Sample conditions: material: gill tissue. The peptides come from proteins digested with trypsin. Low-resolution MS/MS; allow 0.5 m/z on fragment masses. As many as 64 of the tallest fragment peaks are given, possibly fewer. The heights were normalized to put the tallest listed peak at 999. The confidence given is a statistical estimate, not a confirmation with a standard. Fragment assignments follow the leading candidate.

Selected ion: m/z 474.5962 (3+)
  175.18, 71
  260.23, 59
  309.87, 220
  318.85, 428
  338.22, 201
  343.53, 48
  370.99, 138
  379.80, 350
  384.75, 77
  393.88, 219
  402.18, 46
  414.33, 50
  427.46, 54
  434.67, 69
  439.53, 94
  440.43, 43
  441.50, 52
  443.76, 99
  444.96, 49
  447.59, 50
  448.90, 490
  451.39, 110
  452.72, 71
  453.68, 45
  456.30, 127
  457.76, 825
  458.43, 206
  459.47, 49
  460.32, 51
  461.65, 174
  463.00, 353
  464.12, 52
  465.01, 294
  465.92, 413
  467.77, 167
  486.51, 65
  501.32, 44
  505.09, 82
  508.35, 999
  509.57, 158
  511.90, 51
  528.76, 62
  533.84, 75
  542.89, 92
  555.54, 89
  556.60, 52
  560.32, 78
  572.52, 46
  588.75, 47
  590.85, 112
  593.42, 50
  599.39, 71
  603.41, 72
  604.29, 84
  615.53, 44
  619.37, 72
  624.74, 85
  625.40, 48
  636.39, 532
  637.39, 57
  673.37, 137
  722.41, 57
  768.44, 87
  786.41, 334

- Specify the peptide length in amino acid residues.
  It has 13 residues.

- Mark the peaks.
  175.18 [y1]; 338.22 [y2]; 451.39 [y3]; 508.35 [y4]; 636.39 [y5]; 318.85 [y5++]; 461.65 [y8++]; 505.09 [y9++]; 414.33 [b4]; 501.32 [b5]; 673.37 [b7]; 786.41 [b8]; 393.88 [b8++]; 457.76 [b9++]; 542.89 [b11++]; 624.74 [b12++]; 619.37 [y5-NH3]; 768.44 [b8-H2O]; 448.90 [b9-H2O++]; 637.39 [y5 13C]

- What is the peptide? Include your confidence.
  KTIASDGIQGLYR
Chance of being right: 99%

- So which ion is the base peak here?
  The signal at m/z 508.35 corresponds to y4, namely the last 4 residues (GLYR), charge 1+.

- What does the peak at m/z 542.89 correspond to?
  It is b11++ at m/z 542.89: the first 11 residues (KTIASDGIQGL), charge 2+.

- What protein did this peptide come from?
  ADP/ATP translocase (ANT, C7BAH9, Bathymodiolus thermophilus), residues 87 to 99 (shared; other genes: 1).